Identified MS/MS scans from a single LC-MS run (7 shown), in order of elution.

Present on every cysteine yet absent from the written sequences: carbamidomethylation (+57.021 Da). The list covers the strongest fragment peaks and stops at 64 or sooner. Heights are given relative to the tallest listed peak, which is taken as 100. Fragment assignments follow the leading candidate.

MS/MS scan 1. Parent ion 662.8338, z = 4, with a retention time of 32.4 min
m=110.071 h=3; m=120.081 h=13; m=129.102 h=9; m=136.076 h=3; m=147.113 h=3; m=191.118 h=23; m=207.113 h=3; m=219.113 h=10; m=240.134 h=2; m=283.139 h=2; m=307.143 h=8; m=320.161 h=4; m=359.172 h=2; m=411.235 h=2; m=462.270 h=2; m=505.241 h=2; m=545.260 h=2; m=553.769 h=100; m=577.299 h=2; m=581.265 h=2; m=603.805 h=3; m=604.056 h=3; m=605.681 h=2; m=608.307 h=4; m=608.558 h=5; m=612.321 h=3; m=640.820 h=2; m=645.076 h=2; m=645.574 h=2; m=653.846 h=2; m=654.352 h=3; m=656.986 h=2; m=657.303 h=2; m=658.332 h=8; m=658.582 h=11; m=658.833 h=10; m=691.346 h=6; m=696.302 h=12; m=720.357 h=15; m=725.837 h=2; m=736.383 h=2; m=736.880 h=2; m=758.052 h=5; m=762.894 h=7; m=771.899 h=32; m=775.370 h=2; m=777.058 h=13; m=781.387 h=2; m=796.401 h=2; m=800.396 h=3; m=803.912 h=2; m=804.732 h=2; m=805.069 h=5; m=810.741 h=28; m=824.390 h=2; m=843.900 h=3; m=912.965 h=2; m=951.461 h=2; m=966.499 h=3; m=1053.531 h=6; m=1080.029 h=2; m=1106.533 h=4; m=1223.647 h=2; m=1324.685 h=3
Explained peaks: 147.113 = y1+ +K, 307.143 = y2+ +C, 696.302 = y5+ +PYE, 824.390 = y6+ +K, 505.241 = y8++ +GQ, 1106.533 = y9+ +P, 553.769 = y9++, 725.837 = y12++ +QTD, 775.370 = y13++ +V, 843.900 = y14++ +H, 951.461 = y16++ +SK, 691.346 = y18+++ +GL, 1080.029 = y19++ +S, 720.357 = y19+++, 758.052 = y20+++ +L, 777.058 = y21+++ +G, 810.741 = y22+++ +T, 608.307 = y22++++, 645.076 = y23++++ +F, 219.113 = b2+ +AF, 320.161 = b3+ +T, 577.299 = b6+ +GLS, 771.899 = b15++, 912.965 = b18++ +PGQ, 129.102 = y1-H2O+, 545.260 = y9-NH3++, 359.172 = b4-H2O+, 762.894 = b15-H2O++, 191.118 = a2+, 658.332 = precursor-H2O++++, 658.582 = precursor-NH3++++, 283.139 = int(PGQ), 411.235 = int(PGQK), 110.071 = imm(H), 120.081 = imm(F), 136.076 = imm(Y), 608.558 = y22++++ iso1, 658.833 = precursor-NH3++++ iso1
Candidate: AFTGLSGLSKHVQTDPGQKPYECK, very high

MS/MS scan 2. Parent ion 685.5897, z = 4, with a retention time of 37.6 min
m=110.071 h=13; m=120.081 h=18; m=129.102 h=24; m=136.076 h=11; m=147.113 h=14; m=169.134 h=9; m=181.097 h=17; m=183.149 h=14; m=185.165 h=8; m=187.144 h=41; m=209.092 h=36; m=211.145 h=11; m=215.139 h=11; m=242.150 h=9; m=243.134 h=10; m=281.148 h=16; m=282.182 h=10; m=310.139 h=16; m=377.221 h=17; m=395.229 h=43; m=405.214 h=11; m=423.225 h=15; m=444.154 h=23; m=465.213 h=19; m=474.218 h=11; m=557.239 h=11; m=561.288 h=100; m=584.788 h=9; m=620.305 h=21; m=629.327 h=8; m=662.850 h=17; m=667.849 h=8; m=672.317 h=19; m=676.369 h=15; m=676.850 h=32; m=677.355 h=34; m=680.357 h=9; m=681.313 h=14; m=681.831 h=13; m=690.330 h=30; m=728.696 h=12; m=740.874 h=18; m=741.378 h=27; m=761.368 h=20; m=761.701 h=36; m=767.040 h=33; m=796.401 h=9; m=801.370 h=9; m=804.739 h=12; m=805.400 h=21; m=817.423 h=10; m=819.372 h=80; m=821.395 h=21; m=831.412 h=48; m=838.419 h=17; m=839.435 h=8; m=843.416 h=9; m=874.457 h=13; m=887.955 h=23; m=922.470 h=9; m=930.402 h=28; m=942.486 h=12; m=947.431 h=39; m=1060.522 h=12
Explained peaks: 147.113 = y1+ +K, 561.288 = y5+, 281.148 = y5++, 690.330 = y6+ +E, 819.372 = y7+ +E, 947.431 = y8+ +Q, 474.218 = y8++, 1060.522 = y9+ +L, 728.696 = y19+++, 767.040 = y20+++ +D, 804.739 = y21+++ +I, 838.419 = y22+++ +T, 129.102 = y1-H2O+, 672.317 = y6-H2O+, 930.402 = y8-NH3+, 465.213 = y8-H2O++, 209.092 = b2-H2O+, 310.139 = b3-H2O+, 423.225 = b4-H2O+, 831.412 = b15-H2O++, 887.955 = b16-H2O++, 183.149 = int(PL-CO), 187.144 = int(TI-CO), 211.145 = int(PL), 215.139 = int(TI), 242.150 = int(LQ), 282.182 = int(PLA), 405.214 = int(FKE), 110.071 = imm(H), 120.081 = imm(F)
Candidate: EPTIDTEAHFKEPLALQEEPSTEK, high

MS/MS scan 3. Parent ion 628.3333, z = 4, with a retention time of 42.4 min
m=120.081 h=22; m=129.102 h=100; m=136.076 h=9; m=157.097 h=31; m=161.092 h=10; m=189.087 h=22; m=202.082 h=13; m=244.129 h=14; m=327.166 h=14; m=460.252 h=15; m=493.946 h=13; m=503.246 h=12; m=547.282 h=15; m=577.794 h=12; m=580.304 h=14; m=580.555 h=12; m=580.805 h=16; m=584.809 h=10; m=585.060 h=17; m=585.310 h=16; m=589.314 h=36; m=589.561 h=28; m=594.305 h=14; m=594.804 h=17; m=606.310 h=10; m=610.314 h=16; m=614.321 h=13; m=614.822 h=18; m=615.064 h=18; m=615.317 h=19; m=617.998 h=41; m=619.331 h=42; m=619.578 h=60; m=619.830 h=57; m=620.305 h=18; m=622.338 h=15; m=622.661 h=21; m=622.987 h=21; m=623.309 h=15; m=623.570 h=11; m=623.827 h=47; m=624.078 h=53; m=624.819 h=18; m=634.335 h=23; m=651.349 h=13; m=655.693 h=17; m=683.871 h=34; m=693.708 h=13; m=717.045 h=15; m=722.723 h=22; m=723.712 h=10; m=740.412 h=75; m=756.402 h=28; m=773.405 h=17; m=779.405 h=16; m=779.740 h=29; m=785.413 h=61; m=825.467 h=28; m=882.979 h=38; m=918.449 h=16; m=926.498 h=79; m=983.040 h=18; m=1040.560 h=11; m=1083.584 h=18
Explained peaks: 918.449 = y8+, 577.794 = y10++ +HV, 634.335 = y11++ +I, 683.871 = y12++ +V, 740.412 = y13++ +L, 493.946 = y13+++, 825.467 = y15++ +GI, 882.979 = y16++ +D, 926.498 = y17++ +S, 617.998 = y17+++, 983.040 = y18++ +L, 655.693 = y18+++, 693.708 = y19+++ +N, 1083.584 = y20++ +S, 722.723 = y20+++, 756.402 = y21+++ +T, 785.413 = y22+++ +S, 589.314 = y22++++, 157.097 = b2+ +GV, 244.129 = b3+ +S, 327.166 = b4-H2O+, 129.102 = a2+, 623.827 = precursor-H2O++++, 624.078 = precursor-NH3++++, 161.092 = int(ST-CO), 189.087 = int(ST), 202.082 = int(SN), 589.561 = y22++++ iso1
Candidate: GVSTSNLSDGILVIHVSPEDSKQK, very high

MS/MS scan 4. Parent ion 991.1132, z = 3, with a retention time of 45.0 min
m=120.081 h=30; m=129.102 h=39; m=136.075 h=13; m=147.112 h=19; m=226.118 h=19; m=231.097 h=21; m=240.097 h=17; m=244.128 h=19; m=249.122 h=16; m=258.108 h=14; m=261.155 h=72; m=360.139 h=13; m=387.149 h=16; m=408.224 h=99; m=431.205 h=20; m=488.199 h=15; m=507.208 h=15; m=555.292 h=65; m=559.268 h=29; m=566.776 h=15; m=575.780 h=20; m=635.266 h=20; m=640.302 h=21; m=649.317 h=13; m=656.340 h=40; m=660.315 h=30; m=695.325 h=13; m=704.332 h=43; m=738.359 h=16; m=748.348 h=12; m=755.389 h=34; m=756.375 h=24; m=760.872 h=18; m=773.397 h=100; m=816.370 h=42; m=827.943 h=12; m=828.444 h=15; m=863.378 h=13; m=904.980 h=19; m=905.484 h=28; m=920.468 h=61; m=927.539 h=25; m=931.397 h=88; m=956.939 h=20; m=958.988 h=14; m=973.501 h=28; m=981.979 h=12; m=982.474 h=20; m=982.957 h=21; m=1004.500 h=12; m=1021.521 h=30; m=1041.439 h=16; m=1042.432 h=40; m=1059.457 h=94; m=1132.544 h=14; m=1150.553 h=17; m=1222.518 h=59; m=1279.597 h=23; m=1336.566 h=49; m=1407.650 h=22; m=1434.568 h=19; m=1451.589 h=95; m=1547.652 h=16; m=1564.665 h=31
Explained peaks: 147.112 = y1+ +K, 261.155 = y2+ +N, 408.224 = y3+ +F, 555.292 = y4+ +F, 656.340 = y5+ +T, 816.370 = y6+ +C, 931.397 = y7+ +D, 1059.457 = y8+ +Q, 1222.518 = y9+ +Y, 1336.566 = y10+ +N, 1451.589 = y11+ +D, 1564.665 = y12+ +L, 431.205 = b4+, 559.268 = b5+ +Q, 660.315 = b6+ +T, 773.397 = b7+ +I, 920.468 = b8+ +F, 1021.521 = b9+ +T, 1150.553 = b10+ +E, 575.780 = b10++, 1279.597 = b11+ +E, 640.302 = b11++, 1407.650 = b12+ +Q, 704.332 = b12++, 760.872 = b13++ +L, 956.939 = b16++ +DNY, 129.102 = y1-H2O+, 244.128 = y2-NH3+, 1041.439 = y8-H2O+, 1042.432 = y8-NH3+, 1434.568 = y11-NH3+, 1547.652 = y12-NH3+, 755.389 = b7-H2O+, 756.375 = b7-NH3+, 1132.544 = b10-H2O+, 566.776 = b10-H2O++, 695.325 = b12-H2O++, 231.097 = int(TE), 240.097 = int(EQ-H2O), 249.122 = int(FT), 258.108 = int(EQ), 360.139 = int(TEE), 387.149 = int(EEQ), 488.199 = int(TEEQ), 507.208 = int(FTEE), 120.081 = imm(F), 136.075 = imm(Y)
Candidate: MGNKQTIFTEEQLDNYQDCTFFNK, very high

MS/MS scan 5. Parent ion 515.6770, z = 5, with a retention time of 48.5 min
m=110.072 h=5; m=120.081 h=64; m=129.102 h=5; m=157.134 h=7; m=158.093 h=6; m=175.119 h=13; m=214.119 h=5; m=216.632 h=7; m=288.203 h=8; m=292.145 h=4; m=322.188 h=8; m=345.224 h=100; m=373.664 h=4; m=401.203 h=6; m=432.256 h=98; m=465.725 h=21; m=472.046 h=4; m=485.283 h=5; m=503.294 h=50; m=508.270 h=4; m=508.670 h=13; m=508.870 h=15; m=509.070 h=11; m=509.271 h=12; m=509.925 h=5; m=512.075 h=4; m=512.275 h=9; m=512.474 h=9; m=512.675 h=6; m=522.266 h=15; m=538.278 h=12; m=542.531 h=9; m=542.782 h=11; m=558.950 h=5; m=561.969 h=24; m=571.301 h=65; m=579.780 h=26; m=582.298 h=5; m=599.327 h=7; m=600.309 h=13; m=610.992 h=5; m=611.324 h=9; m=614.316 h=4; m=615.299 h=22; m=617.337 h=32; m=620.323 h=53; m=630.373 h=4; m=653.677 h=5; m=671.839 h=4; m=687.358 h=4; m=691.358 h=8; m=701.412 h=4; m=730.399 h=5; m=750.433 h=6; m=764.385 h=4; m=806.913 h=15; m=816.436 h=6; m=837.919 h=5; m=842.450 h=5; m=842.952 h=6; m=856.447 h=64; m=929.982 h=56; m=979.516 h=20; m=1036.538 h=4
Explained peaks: 175.119 = y1+ +R, 288.203 = y2+ +L, 345.224 = y3+ +G, 432.256 = y4+ +S, 216.632 = y4++, 503.294 = y5+ +A, 617.337 = y6+ +N, 322.188 = b3+ +ALH, 687.358 = b6+ +LDH, 401.203 = b7++ +N, 465.725 = b8++ +E, 522.266 = b9++ +L, 579.780 = b10++ +D, 615.299 = b11++ +A, 671.839 = b12++ +L, 806.913 = b15++ +GRG, 538.278 = b15+++, 856.447 = b16++ +V, 571.301 = b16+++, 929.982 = b17++ +F, 620.323 = b17+++, 979.516 = b18++ +V, 1036.538 = b19++ +N, 691.358 = b19+++, 158.093 = y1-NH3+, 485.283 = y5-H2O+, 599.327 = y6-H2O+, 600.309 = y6-NH3+, 157.134 = a2+, 512.075 = precursor-H2O^5, 512.275 = precursor-NH3^5, 214.119 = int(VN), 110.072 = imm(H), 120.081 = imm(F), 512.474 = precursor-NH3^5 iso1, 512.675 = precursor-NH3^5 iso2
Candidate: ALHLDHNELDALGRGVFVNASGLR, very high

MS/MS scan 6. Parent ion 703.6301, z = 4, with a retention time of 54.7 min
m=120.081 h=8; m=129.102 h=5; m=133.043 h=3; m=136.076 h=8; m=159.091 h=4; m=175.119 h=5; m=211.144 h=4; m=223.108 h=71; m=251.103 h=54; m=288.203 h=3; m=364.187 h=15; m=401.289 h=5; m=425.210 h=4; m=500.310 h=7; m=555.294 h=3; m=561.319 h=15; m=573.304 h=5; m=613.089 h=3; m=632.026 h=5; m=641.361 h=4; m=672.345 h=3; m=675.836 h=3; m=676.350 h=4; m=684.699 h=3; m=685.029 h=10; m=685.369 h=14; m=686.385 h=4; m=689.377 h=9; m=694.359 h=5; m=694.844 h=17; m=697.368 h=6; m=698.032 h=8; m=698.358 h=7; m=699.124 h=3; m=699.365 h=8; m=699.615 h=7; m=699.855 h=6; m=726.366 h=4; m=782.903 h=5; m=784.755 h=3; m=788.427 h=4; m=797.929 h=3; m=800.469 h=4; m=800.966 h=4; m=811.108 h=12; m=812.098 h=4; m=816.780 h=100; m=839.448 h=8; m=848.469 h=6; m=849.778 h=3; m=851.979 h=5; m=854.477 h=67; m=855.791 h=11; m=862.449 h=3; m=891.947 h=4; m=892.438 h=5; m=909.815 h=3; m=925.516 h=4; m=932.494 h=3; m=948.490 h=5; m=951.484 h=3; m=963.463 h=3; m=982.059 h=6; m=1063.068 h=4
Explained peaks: 175.119 = y1+ +R, 288.203 = y2+ +L, 401.289 = y3+ +L, 561.319 = y4+ +C, 689.377 = y5+ +Q, 425.210 = y6++ +C, 963.463 = y7+ +N, 694.844 = y11++, 891.947 = y15++, 948.490 = y16++ +L, 1063.068 = y18++ +TK, 816.780 = y21+++ +PLL, 854.477 = y22+++ +L, 251.103 = b2+ +SY, 364.187 = b3+ +L, 982.059 = b18++, 672.345 = y5-NH3+, 223.108 = a2+, 699.124 = precursor-H2O++++, 699.365 = precursor-NH3++++, 211.144 = int(LP), 133.043 = imm(C(cam)), 136.076 = imm(Y), 699.615 = precursor-NH3++++ iso1
Candidate: SYLPLLTKLGSLHPQSLNCQCLLR, very high

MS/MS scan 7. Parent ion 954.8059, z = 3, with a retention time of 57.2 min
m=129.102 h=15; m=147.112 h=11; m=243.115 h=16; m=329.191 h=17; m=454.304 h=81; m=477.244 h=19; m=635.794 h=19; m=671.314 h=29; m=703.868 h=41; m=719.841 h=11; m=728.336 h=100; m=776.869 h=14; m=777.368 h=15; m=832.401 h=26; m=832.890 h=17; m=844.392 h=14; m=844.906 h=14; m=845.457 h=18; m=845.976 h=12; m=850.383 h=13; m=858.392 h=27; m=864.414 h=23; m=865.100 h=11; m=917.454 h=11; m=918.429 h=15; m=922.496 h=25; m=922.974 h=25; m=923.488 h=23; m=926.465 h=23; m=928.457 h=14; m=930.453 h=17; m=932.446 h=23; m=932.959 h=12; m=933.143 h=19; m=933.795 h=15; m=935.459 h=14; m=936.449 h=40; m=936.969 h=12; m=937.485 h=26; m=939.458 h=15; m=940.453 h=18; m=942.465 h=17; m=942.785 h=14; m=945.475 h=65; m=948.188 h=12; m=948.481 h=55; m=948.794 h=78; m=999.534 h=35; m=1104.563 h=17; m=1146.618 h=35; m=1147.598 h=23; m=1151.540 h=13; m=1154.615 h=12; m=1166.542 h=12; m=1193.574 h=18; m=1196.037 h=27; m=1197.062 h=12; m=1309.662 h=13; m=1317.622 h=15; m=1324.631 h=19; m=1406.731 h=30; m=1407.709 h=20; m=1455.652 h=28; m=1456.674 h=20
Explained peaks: 147.112 = y1+ +K, 454.304 = y4+ +PPI, 999.534 = y9+, 1146.618 = y10+ +F, 1309.662 = y11+ +Y, 1406.731 = y12+ +P, 703.868 = y12++, 1456.674 = b12+, 777.368 = b13++ +P, 932.446 = b15++ +YF, 129.102 = y1-H2O+, 844.906 = y15-H2O++, 918.429 = y16-H2O++, 1324.631 = b11-H2O+, 719.841 = b12-H2O++, 850.383 = b14-NH3++, 1196.037 = b20-H2O++, 948.794 = precursor-H2O+++
Candidate: LNLHPRDYFDANPYFSEESLPPIK, high

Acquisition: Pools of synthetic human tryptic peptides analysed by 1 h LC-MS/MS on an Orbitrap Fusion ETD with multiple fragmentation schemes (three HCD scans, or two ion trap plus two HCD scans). Recorded for this sample: run type: standard. Fragmentation technique: HCD. Origin: chemical peptide synthesis.